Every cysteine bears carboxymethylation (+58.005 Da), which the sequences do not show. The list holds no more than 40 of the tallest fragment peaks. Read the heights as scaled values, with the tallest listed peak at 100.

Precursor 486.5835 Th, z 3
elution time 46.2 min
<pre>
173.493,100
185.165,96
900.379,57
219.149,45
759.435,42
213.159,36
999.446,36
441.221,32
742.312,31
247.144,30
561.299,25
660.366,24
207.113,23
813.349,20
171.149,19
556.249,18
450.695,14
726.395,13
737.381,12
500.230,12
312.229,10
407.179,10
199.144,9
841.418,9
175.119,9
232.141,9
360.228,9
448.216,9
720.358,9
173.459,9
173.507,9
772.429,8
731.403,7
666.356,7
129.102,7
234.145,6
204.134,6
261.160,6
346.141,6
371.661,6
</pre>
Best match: VIFVVSAGEN[+0.9840]HER
Match probability: 99%
Elemental formula: C64H100N18O21
Calculated monoisotopic mass: 1456.7310 Da
Precursor error: -1.6 ppm
Intensity explained: 59%
Backbone bonds with an ion: 9 of 12
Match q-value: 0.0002
Observed mass: 1456.729 Da
Assignments: 171.149 is int VV-CO, 175.119 is y1, 185.165 is a2, 199.144 is int VV, 213.159 is b2, 219.149 is int FV-CO, 247.144 is int FV, 261.160 is int IF, 360.228 is b3, 371.661 is y6++, 407.179 is y7++, 441.221 is y3, 450.695 is y8++, 500.230 is y9++, 556.249 is y4, 742.312 is y6, 813.349 is y7, 900.379 is y8, 999.446 is y9

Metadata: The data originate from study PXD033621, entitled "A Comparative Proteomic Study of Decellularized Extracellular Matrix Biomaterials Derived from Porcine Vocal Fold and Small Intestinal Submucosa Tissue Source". The sample analysed here came from Sus scrofa. Recorded for this sample: material: small intestinal submucosa; treatment: decellularized (commercial). Protease: trypsin. Mass spectrometer used: Orbitrap Fusion.